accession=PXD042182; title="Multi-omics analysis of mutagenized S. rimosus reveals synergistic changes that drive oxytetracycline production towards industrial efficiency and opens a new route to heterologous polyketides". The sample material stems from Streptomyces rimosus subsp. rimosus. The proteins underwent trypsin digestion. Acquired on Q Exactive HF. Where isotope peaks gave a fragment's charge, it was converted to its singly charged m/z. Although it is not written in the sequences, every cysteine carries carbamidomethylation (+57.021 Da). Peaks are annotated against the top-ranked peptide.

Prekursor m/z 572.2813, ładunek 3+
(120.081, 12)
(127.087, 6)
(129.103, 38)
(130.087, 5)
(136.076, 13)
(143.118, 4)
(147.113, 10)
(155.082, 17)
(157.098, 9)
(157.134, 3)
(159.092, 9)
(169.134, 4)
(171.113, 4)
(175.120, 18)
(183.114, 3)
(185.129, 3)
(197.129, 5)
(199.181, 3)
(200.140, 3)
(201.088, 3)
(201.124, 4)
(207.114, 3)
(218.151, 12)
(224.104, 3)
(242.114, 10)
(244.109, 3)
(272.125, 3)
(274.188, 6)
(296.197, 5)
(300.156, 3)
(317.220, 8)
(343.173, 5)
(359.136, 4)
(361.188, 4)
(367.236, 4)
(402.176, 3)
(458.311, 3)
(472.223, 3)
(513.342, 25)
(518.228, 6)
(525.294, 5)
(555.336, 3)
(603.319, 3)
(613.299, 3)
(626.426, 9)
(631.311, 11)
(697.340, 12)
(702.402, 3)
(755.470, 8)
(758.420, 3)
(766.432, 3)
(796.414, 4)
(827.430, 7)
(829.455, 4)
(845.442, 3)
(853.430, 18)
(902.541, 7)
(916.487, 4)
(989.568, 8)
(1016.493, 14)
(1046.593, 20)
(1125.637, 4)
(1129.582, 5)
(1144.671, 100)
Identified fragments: 175.12 is y1+, 525.29 is y4+, 697.34 is y6+, 796.41 is y7+, 853.43 is y8+, 1016.49 is y9+, 1129.58 is y10+, 157.10 is b2+, 129.10 is a2+, 200.14 is a3+, 272.13 is internal VGD, 359.14 is internal DGW, 472.22 is internal DGWL, 136.08 is immonium Y, 159.09 is immonium W
Leading candidate: GVADGWLYGVGDVNHR
Posterior probability: 99%
Chemical formula: C76H111N23O23
Monoisotopic mass: 1713.8223 Da
Precursor mass error: -0.1 ppm
Backbone bonds with an ion: 8 of 15
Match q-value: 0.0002
Source protein: Dihydrolipoyl dehydrogenase (lpd2, A0ABY3Z5H4)
Residues: 308-323